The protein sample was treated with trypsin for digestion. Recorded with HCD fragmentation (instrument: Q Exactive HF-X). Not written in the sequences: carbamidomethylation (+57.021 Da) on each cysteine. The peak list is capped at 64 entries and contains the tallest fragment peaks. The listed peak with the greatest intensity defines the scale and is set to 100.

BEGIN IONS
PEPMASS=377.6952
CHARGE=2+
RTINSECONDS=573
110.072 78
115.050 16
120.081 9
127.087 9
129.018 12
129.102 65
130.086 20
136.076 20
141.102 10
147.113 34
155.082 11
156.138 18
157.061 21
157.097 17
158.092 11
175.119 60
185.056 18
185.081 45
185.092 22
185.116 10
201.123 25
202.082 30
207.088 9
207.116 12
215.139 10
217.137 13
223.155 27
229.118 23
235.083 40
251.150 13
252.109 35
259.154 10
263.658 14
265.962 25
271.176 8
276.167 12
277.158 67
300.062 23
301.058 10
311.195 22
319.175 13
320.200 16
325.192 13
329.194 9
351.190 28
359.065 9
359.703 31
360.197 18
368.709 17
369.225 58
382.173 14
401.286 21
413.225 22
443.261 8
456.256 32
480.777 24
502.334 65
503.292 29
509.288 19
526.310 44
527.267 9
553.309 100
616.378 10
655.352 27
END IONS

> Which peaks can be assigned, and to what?
ion	m/z
y1 +R	175.119
y3 +PP	369.225
y4 +S	456.256
y5 +P	553.309
y5^2+	277.158
b2 +SN	202.082
y1-NH3	158.092
b2-NH3	185.056

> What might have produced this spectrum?
SNPSPPR
P(correct): 95%
Other contenders: n/a

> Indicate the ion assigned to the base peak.
The peak at m/z 553.309 is the ion y5, which here means the last 5 residues (PSPPR), charge 1+.

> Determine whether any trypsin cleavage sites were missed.
Zero missed sites.

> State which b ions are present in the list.
b2.